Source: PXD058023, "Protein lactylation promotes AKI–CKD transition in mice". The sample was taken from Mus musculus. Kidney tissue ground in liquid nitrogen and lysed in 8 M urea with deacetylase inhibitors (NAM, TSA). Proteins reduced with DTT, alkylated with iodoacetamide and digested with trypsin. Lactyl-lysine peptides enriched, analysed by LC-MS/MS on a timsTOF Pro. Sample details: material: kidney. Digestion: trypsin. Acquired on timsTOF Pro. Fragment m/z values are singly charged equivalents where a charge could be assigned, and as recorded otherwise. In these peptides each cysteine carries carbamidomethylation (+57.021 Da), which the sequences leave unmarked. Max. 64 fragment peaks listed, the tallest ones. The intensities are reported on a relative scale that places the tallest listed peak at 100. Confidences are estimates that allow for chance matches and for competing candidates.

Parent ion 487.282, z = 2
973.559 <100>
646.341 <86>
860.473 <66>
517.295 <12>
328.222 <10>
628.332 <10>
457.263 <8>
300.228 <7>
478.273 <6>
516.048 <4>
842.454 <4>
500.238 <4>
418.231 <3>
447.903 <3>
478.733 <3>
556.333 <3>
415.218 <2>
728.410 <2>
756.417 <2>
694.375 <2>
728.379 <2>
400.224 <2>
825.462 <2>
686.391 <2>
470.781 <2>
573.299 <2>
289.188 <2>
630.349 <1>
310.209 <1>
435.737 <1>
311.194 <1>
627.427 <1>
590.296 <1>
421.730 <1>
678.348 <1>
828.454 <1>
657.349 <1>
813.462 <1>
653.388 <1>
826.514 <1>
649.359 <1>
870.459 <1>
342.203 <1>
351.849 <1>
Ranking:
* LK(+86.04)EVEAAK, fairly high
Mods: hydroxyisobutyrylation on K2 | Monoisotopic mass: 972.5492 Da | Matched intensity: 88% | Bonds covered: 6 of 7 | Source protein: Protein kinase C and casein kinase substrate in neurons protein 2 (Pacsin2, Q9WVE8) | Precursor neutral mass: 972.549 Da
Peak labels: 289.188 (y3), 300.228 (a2), 310.209 (b2-H2O), 311.194 (b2-NH3), 328.222 (b2), 400.224 (y4-H2O), 418.231 (y4), 421.730 (y7-H2O^2), 457.263 (b3), 478.273 (parent-H2O^2), 517.295 (y5), 556.333 (b4), 628.332 (y6-H2O), 646.341 (y6), 756.417 (b6), 842.454 (y7-H2O), 860.473 (y7), 973.559 (parent)